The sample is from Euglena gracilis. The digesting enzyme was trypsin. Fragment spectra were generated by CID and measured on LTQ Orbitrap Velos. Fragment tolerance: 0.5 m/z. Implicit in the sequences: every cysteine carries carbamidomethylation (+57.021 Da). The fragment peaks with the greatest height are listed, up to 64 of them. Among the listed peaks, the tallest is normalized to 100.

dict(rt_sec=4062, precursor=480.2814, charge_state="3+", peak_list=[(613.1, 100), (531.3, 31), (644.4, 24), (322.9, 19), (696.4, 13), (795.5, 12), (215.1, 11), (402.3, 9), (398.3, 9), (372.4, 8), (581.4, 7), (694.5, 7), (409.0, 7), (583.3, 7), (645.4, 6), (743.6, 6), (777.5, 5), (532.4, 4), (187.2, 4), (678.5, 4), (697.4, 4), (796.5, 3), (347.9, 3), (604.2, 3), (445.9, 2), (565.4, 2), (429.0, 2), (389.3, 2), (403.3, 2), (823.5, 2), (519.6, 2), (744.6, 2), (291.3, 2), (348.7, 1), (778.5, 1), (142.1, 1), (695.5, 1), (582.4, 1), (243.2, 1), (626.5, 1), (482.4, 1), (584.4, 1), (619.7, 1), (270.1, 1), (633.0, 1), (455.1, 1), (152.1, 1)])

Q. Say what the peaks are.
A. a(2) 187.2, b(2) 215.1, y(5)²⁺ 322.9, y(6)²⁺ 372.4, b(8)-H2O²⁺ 389.3, b(8)²⁺ 398.3, y(3) 402.3, y(3) iso1 403.3, y(7)²⁺ 429.0, b(9)-H2O²⁺ 445.9, y(4) 531.3, y(4) iso1 532.4, b(6)-H2O 565.4, b(6) 583.3, b(6) iso1 584.4, y(11)²⁺ 613.1, y(5) 644.4, y(5) iso1 645.4, b(7)-H2O 678.5, b(7) 696.4, b(7) iso1 697.4, y(6) 743.6, y(6) iso1 744.6, b(8)-H2O 777.5, b(8)-H2O iso1 778.5, b(8) 795.5, b(8) iso1 796.5

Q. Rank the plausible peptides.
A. LTPGDVLVLENLR
Chance of being right: 0.99
Alternative assignments: none in contention

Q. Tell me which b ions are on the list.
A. b2, b6, b7 and b8.

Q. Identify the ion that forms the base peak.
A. For m/z 613.1, the assignment is y(11)²⁺: the last 11 residues (PGDVLVLENLR), charge 2+.